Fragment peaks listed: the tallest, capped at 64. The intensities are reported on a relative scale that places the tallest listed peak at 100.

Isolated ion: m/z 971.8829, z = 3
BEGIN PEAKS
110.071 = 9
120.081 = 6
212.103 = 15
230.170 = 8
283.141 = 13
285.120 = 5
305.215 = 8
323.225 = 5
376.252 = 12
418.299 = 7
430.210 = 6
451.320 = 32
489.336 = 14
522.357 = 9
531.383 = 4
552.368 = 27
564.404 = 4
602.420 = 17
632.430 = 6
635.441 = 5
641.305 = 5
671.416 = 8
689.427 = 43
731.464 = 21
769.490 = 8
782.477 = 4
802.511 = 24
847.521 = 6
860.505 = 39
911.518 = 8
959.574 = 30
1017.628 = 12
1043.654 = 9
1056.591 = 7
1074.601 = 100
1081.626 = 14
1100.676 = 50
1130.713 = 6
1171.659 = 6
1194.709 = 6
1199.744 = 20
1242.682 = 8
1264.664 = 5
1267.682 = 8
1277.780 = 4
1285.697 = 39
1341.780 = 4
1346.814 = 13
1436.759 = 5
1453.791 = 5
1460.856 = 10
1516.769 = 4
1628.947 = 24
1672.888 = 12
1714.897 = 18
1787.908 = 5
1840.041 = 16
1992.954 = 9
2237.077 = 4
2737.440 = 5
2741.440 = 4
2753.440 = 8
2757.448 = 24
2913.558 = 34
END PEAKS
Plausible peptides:
* (tmtpro)-ALLEEVDPNPANFVGAGIIHTK(tmtpro) | very high, 99%
Modifications: a TMTpro tag on the N-terminus and a TMTpro tag on K22
Elemental formula: C120[13C]14H215N29[15N]4O38
Monoisotopic mass: 2912.6257 Da
Mass error: +0.4 ppm
Backbone bonds with an ion: 18 of 21
Fragment assignments: immonium H (110.071); immonium F (120.081); int(PN) (212.103); int(NPA) (283.141); whole tag (305.215); b1 (376.252); int(PANF) (430.210); y1 (451.320); b2 (489.336); y2 (552.368); b3 (602.420); int(PNPANF) (641.305); y3-H2O (671.416); y3 (689.427); b4 (731.464); y4 (802.511); b5 (860.505); y15-H2O 2+ (911.518); b6 (959.574); y7 (1043.654); b7-H2O (1056.591); b7 (1074.601); y8 (1100.676); b8 (1171.659); y9 (1199.744); b9-H2O (1267.682); b9 (1285.697); y10 (1346.814); b11-NH3 (1436.759); b11 (1453.791); y11 (1460.856); y13 (1628.947); b13 (1714.897); y15 (1840.041)

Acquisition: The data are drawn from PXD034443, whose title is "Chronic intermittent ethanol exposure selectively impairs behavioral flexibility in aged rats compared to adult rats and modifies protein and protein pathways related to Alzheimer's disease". The sample comes from Rattus norvegicus. Recorded for this sample: material: hippocampus; time: young adult (8 weeks old at start); tmt mix: ethanol gavage and water gavage rats; fraction: 6. Protease used: trypsin. Acquired on Q Exactive HF.